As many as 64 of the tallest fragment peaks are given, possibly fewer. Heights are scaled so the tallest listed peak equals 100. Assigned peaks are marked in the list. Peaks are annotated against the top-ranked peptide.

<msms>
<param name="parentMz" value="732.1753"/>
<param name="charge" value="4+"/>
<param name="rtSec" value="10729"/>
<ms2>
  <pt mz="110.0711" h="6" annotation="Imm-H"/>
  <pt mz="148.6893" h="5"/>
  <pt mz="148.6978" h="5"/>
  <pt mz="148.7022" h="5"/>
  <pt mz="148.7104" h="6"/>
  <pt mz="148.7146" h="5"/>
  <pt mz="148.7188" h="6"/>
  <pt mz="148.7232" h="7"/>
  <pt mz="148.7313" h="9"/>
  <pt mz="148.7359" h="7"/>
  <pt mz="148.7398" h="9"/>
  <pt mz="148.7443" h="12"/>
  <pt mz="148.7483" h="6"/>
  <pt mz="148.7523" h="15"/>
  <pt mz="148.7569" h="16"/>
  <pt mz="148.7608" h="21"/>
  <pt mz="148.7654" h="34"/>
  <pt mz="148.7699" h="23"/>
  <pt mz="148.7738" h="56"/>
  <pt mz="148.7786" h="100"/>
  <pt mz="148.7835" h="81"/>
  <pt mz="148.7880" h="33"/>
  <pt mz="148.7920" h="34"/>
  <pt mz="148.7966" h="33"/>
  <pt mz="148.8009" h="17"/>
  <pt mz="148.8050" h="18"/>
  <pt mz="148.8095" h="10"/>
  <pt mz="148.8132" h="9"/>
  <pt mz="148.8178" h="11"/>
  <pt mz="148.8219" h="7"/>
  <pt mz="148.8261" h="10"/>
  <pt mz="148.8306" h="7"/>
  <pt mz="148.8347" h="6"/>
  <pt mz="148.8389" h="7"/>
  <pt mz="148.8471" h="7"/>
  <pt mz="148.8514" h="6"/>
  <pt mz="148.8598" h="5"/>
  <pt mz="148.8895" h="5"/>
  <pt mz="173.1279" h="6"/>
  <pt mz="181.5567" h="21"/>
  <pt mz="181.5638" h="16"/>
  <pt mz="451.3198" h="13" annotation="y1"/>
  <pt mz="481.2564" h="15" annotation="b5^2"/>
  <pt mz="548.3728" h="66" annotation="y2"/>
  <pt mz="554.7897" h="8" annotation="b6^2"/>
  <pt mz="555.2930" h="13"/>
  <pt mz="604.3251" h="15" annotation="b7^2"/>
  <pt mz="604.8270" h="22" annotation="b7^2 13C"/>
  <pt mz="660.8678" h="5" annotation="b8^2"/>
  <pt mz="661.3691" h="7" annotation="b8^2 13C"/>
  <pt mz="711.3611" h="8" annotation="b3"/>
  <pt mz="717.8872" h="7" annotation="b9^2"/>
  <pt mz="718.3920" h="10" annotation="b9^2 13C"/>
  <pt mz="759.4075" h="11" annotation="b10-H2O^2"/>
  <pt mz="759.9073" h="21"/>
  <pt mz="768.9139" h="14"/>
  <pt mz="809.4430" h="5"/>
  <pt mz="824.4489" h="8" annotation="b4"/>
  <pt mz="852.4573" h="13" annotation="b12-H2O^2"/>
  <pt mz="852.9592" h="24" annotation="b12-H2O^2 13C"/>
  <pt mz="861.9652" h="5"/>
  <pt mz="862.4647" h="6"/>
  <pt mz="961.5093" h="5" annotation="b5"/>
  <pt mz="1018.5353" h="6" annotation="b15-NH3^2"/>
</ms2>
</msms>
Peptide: [+304.2071]-YDQIHFVLNTVSLMSVLIPK[+304.2071]
Posterior probability: 90%
Chemical formula: C124[13C]14H223N27[15N]4O35S
Monoisotopic mass: 2924.6695 Da
Precursor error: +0.9 ppm
Intensity explained: 25%
Cleavages seen: 9 of 19
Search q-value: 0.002
Protein match: ORM1-like protein 3 (ORMDL3, Q8N138)

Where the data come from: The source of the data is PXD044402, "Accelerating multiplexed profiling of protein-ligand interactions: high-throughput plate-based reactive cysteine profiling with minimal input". The sample was obtained from Homo sapiens. Conditions of this sample: strain: HEK293T; material: cell lysate; extract: DBIA-labelled cysteine peptides, streptavidin enrichment. The protease used was trypsin. Instrument: Orbitrap Eclipse; fragmentation: HCD.